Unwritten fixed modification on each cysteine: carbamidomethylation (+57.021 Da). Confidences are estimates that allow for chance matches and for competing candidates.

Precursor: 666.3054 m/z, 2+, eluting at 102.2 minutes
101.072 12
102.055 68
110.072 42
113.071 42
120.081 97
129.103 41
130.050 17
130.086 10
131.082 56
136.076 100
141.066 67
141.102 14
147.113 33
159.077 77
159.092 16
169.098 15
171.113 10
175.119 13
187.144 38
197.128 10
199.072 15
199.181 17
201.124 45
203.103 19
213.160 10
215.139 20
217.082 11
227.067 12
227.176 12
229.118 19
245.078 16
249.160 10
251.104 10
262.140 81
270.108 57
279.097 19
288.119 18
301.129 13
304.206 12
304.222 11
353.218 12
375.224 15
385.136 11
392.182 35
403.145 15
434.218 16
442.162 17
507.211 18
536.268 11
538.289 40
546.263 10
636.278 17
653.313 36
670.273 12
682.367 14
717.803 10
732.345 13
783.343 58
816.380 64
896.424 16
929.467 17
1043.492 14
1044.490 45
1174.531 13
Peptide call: GTEDLYDYIDK
Estimated probability: 99%
PTMs: none | Elemental formula: C59H86N12O23 | Monoisotopic mass: 1330.5929 Da | Error: +2.5 ppm | Bonds covered: 9 of 10 | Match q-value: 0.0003 | From protein: Casein kinase II subunit alpha (CSNK2A1, P68400) | Residues: 250-260 | Peptide ends: one end was not made by the enzyme | Order taken from the database: G1-T2
Peaks accounted for:
147.113 y(1)
262.140 y(2)
375.224 y(3)
538.289 y(4)
653.313 y(5)
816.380 y(6)
929.467 y(7)
1044.490 y(8)
159.077 b(2)
288.119 b(3)
403.145 b(4)
129.103 y(1)-H2O
130.086 y(1)-NH3
141.066 b(2)-H2O
270.108 b(3)-H2O
385.136 b(4)-H2O
131.082 a(2)
201.124 DL-CO internal
217.082 ED-CO internal
227.067 ED-H2O internal
229.118 DL internal
245.078 ED internal
251.104 YD-CO internal
279.097 YD internal
392.182 DLY internal
442.162 YDY internal
507.211 DLYD internal
102.055 immonium E
136.076 immonium Y

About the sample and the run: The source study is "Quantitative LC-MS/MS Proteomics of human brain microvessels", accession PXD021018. Sample: Homo sapiens. Label-free quantitative proteomics of microvessels isolated from human brain samples to measure drug-metabolizing enzymes, transporters and other proteins for use in physiologically based pharmacokinetic models. The samples are individual donor brains. Recorded for this sample: material: brain microvessels; extract: tryptic peptides (FASP). Protease for the digest: trypsin. Fragmentation by HCD; spectra measured on Q Exactive HF.